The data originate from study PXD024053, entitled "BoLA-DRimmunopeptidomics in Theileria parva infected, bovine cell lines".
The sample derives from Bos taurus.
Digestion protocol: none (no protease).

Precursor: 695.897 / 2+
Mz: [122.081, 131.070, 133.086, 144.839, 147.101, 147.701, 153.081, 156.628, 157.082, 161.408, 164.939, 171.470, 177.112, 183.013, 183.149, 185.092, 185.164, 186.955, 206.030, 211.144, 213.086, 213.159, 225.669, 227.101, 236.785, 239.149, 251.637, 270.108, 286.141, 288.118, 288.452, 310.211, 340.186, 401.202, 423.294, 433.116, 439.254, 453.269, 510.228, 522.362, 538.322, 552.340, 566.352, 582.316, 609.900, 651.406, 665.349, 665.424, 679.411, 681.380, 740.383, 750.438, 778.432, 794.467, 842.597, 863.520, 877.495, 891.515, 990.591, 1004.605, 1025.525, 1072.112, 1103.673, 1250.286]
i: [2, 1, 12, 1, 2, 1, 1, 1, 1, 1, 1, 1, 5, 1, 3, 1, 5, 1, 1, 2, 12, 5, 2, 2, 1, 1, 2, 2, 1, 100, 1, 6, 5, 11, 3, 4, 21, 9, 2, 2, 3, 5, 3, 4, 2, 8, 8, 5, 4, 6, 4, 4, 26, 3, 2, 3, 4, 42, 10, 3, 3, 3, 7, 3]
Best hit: IVPIVEPEILPDG
Confidence in the match: 0.99
Mods: none
Theoretical neutral mass: 1389.7755 Da
Bond coverage: 8 of 12
Ion assignments:
183.15 internal PI-CO
185.09 internal PD-CO
185.16 a2
211.14 internal PI
213.09 internal PD
213.16 b2
227.10 internal EP
270.11 y3-H2O
288.12 y3
310.21 b3
340.19 internal PEI
401.20 y4
423.29 b4
439.25 internal PIVE
453.27 internal PEIL
522.36 b5
651.41 b6
665.35 internal PIVEPE
740.38 y7
877.50 b8
990.59 b9
1103.67 b10